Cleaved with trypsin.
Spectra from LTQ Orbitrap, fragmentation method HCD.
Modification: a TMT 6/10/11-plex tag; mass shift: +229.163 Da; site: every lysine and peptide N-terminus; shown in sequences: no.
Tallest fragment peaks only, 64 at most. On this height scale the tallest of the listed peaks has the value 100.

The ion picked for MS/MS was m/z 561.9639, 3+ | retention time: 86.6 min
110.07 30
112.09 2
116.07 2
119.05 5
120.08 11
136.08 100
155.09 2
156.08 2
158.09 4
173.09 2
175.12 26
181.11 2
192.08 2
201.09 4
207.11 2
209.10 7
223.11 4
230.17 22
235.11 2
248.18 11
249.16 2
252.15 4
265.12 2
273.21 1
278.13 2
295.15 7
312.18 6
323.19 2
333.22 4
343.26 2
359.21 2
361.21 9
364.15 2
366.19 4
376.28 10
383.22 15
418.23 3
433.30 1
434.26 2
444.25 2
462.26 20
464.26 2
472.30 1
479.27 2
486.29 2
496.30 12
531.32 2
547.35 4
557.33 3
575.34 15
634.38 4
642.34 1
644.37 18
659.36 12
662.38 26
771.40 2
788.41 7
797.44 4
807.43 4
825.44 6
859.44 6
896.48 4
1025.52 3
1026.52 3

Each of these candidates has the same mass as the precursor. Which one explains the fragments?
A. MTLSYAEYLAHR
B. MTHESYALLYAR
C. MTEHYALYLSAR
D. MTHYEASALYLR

A
Count of matched b and y ions: 14 for A, 3 for B, 3 for C and 3 for D.

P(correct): 0.99
Identified fragments: 110.07 imm. H, 112.09 imm. R-NH3, 136.08 imm. Y, 158.09 y1-NH3, 173.09 internal-AE-CO, 175.12 y1, 181.11 internal-AH-CO, 201.09 internal-AE, 207.11 internal-YA-CO, 209.10 internal-AH, 230.17 cleaved tag, 235.11 internal-YA, 295.15 y2-NH3, 312.18 y2, 333.22 a1, 361.21 b1, 364.15 internal-YAE, 366.19 y3-NH3, 383.22 y3, 434.26 a2, 444.25 b2-H2O, 462.26 b2, 479.27 y4-NH3, 496.30 y4, 547.35 a3, 557.33 b3-H2O, 575.34 b3, 634.38 a4, 642.34 y5-NH3, 644.37 b4-H2O, 659.36 y5, 662.38 b4, 788.41 y6, 797.44 a5, 807.43 b5-H2O, 825.44 b5, 859.44 y7, 896.48 b6, 1025.52 b7, 1026.52 b7 isotope